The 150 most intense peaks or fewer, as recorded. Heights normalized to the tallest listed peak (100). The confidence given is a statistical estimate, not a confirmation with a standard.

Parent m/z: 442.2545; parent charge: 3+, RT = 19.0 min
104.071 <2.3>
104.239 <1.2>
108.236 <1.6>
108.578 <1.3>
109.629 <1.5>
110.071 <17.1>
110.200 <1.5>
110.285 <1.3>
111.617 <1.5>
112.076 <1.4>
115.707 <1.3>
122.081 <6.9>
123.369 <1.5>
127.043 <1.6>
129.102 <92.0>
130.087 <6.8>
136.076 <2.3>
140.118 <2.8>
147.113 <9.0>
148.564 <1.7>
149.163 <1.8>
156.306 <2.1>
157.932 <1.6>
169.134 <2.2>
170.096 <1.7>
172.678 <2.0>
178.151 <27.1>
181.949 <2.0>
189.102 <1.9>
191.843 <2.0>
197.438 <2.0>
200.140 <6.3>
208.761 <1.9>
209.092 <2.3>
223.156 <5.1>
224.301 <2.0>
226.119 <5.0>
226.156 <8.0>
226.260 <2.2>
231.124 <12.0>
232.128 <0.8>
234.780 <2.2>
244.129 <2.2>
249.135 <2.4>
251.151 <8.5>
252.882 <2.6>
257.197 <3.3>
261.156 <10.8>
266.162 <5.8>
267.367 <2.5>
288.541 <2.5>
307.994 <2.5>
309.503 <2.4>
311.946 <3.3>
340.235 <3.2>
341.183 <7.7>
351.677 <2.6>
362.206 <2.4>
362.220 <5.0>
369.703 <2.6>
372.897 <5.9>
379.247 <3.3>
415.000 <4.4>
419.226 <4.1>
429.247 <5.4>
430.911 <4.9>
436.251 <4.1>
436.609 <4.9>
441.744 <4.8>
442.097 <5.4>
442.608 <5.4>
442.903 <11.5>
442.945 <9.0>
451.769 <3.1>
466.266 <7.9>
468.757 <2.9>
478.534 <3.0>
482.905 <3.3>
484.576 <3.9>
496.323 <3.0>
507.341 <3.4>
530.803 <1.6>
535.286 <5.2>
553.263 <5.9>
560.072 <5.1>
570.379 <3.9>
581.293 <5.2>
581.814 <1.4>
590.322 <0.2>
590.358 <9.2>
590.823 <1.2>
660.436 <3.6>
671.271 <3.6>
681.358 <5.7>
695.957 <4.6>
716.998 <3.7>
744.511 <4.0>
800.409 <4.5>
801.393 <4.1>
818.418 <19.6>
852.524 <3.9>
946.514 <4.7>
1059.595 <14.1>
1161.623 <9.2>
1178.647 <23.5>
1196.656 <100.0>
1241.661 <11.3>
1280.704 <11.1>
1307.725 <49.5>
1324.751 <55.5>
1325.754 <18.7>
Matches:
  KHIKHKYENK (0.99)
Monoisotopic mass: 1323.7412 Da; Error: +0.4 ppm; Matched intensity: 53%; Bonds covered: 8 of 9; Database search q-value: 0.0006; Protein match: Cytochrome b-c1 complex subunit 9 (UQCR10, Q9UDW1); Species: Homo sapiens; Residues whose order the peaks leave open: Y7-E8
Interpreted peaks: 110.071 = immonium H, 129.102 = y1-H2O+, 130.087 = y1-NH3+, 136.076 = immonium Y, 147.113 = y1+, 244.129 = y2-NH3+, 249.135 = b2-NH3+, 261.156 = y2+, 266.162 = b2+, 341.183 = y5++, 362.220 = b3-NH3+, 379.247 = b3+, 436.251 = prec-H2O+++, 507.341 = b4+, 553.263 = y4+, 590.322 = y9-NH3++, 681.358 = y5+, 800.409 = y6-H2O+, 801.393 = y6-NH3+, 818.418 = y6+, 946.514 = y7+, 1059.595 = y8+, 1161.623 = b9-NH3+, 1178.647 = b9+, 1196.656 = y9+, 1324.751 = prec+, 1325.754 = prec+ isotope

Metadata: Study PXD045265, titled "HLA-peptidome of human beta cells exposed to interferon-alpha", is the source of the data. Source species: Homo sapiens. Recorded for this sample: strain: ECN90 beta-cell line; material: pancreatic beta cells; treatment: interferon-alpha; fraction: odd HPLC fractions pool. Undigested sample; no protease applied. The measurements were made on Q Exactive HF.